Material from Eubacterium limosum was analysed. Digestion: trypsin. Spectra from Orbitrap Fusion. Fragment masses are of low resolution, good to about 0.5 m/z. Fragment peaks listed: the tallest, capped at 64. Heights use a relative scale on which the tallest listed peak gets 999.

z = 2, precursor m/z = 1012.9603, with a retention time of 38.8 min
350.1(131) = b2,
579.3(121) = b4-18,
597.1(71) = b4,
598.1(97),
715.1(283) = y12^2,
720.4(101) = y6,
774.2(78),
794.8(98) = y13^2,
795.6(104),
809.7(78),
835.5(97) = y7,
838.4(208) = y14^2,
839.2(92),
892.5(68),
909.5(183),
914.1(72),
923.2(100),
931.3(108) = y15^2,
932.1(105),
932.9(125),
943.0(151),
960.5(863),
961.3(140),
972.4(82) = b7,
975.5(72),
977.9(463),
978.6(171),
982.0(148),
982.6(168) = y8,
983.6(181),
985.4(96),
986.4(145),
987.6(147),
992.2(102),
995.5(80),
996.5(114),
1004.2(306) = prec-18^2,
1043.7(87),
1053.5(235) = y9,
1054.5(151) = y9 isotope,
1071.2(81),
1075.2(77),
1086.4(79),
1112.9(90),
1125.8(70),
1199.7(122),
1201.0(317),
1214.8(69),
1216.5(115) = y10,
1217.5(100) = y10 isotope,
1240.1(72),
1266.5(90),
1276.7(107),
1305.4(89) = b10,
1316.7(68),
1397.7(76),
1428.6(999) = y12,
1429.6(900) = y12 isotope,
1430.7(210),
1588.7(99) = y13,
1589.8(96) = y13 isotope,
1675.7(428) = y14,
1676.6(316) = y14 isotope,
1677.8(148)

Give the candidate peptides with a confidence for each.
- YWSC(+57.02)PDYAFDEALFLK: near certain